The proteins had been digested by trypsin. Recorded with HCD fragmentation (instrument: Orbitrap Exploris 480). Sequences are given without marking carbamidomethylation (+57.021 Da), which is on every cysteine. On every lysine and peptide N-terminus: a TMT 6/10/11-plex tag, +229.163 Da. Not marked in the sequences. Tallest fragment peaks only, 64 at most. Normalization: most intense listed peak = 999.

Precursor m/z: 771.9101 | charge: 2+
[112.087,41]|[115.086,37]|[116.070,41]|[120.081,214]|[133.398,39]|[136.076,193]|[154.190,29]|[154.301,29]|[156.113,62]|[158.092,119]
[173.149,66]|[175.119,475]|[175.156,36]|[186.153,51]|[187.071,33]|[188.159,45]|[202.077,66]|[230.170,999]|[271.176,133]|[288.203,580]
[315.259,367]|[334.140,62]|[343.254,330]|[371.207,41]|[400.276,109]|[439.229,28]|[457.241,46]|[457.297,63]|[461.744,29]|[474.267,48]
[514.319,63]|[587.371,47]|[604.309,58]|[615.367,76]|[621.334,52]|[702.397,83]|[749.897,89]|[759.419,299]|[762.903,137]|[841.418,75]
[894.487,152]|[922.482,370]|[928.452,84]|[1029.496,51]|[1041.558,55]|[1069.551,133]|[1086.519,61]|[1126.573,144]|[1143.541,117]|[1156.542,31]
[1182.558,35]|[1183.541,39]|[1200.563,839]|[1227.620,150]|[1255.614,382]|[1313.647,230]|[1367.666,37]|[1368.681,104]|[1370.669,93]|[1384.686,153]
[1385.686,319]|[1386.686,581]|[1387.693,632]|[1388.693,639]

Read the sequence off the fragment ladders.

The precursor m/z of 771.9101 at charge 2+ translates to a neutral mass of 1541.806 Da.

The y series goes from the C-terminus, and its starting value is water plus a proton (19.018):
y1 175.119: +156.101 = R
y2 288.203: +113.084 = L/I
y? 474.267: +186.064 = possibly W, or A + D, or E + G (order not shown)
y? 621.334: +147.067 = F
y? 841.418: +220.084 = possibly G + Y (order not shown)
y? 928.452: +87.034 = S
y? 1029.496: +101.044 = T
y? 1086.519: +57.023 = G
y? 1143.541: +57.022 = G
y? 1200.563: +57.022 = G
Step from the last y ion to MH+: 342.25 = L/I with the terminal +229.16

From the N-terminus, the b series, with one proton (1.007) as its origin:
b1 343.254: +342.247 = L/I with the terminal +229.16
b2 400.276: +57.022 = G
b3 457.297: +57.021 = G
b4 514.319: +57.022 = G
b5 615.367: +101.048 = T
b6 702.397: +87.030 = S
b7 759.419: +57.022 = G
b8 922.482: +163.063 = Y
b9 1069.551: +147.069 = F
b10 1126.573: +57.022 = G
b11 1255.614: +129.041 = E
How far from the last b ion to MH+ minus water? 269.19 = possibly L/I + R (order not shown)

So the match is IGGGTSGYFGELR, and its mass works out to 1541.804 Da. The steps do not tell L from I, so the letters chosen there are not shown by the ladders.

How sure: confident, 99%
Assigned peaks:
  112.087 immonium R-17
  120.081 immonium F
  136.076 immonium Y
  158.092 y1-17
  175.119 y1
  187.071 internal-GE
  230.170 cleaved tag
  271.176 y2-17
  288.203 y2
  315.259 a1
  334.140 internal-FGE
  343.254 b1
  400.276 b2
  457.241 y4-17
  457.297 b3
  474.267 y4
  514.319 b4
  587.371 a5
  604.309 y5-17
  615.367 b5
  621.334 y5
  702.397 b6
  759.419 b7
  762.903 precursor-18^2
  841.418 y7
  894.487 a8
  922.482 b8
  928.452 y8
  1029.496 y9
  1041.558 a9
  1069.551 b9
  1086.519 y10
  1126.573 b10
  1143.541 y11
  1182.558 y12-18
  1183.541 y12-17
  1200.563 y12
  1227.620 a11
  1255.614 b11